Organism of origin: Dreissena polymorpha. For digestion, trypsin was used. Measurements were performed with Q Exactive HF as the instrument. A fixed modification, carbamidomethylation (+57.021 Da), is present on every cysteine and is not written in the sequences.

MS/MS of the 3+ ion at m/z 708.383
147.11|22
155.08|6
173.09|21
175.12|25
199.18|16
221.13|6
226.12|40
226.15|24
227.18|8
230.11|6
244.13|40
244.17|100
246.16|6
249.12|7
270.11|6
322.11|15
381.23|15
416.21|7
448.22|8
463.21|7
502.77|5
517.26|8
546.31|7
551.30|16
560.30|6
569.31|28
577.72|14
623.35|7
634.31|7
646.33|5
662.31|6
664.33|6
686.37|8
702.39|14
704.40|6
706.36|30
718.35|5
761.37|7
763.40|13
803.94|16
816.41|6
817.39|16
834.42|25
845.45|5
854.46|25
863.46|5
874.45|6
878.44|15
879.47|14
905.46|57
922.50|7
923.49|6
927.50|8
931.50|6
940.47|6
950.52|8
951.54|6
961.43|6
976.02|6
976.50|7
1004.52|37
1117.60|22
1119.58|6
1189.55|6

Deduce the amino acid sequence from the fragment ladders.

The neutral mass is 2122.127 Da for the 3+ precursor at m/z 708.383.

The y series goes from the C-terminus, and its starting value is water plus a proton (19.018):
y1 147.11: +128.09 = K
y2 244.17: +97.06 = P
y3 381.23: +137.06 = H
y5 569.31: +188.08 = a gap (could be G + M, or S + T, in either order)
y6 706.36: +137.05 = H
y7 834.42: +128.06 = Q
y8 905.46: +71.04 = A
y9 1004.52: +99.06 = V
y10 1117.60: +113.08 = L/I
Going from the last y ion to the whole peptide (MH+): 1005.53 = a gap, left open

Beginning at a proton (1.007), read the b ions from the N-terminus:
b2 173.09: +172.08 = a gap (could be A + T, in either order)
b4 416.21: +243.12 = a gap (could be D + K, or G + W, or R + S, in either order)
b5 517.26: +101.05 = T
b6 664.33: +147.07 = F
b7 763.40: +99.07 = V
b8 878.44: +115.04 = D

b 878.44 plus y 1117.60 differs from the neutral mass plus two protons by 128.10 = K

The steps fix <172.08><243.12>TFVDKLVAQH<188.08>HPK, where a mass stands for residues that they leave open. I and L are not distinguished.

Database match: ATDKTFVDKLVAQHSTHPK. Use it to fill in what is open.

AT accounts for the 172.08 gap (calc. 172.085).
DK accounts for the 243.12 gap (calc. 243.122).
ST accounts for the 188.08 gap (calc. 188.080).
Total: 2122.117 Da calculated, 2122.127 Da from the precursor.

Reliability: 0.99
Annotated peaks: y1 = 147.11 | b2-H2O = 155.08 | b2 = 173.09 | TF-CO internal = 221.13 | y2-H2O = 226.15 | DK internal = 244.13 | y2 = 244.17 | TF internal = 249.12 | b3-H2O = 270.11 | y3 = 381.23 | b4 = 416.21 | HSTH internal = 463.21 | y9(2+) = 502.77 | b5 = 517.26 | y5-H2O = 551.30 | b10(2+) = 560.30 | y5 = 569.31 | y11(2+) = 623.35 | b6-H2O = 646.33 | b6 = 664.33 | y6 = 706.36 | b7 = 763.40 | y14(2+) = 803.94 | y7-H2O = 816.41 | y7-NH3 = 817.39 | y7 = 834.42 | y15-H2O(2+) = 845.45 | y15(2+) = 854.46 | b8 = 878.44 | y8 = 905.46 | b17(2+) = 940.47 | y17(2+) = 976.02 | y9 = 1004.52 | y10 = 1117.60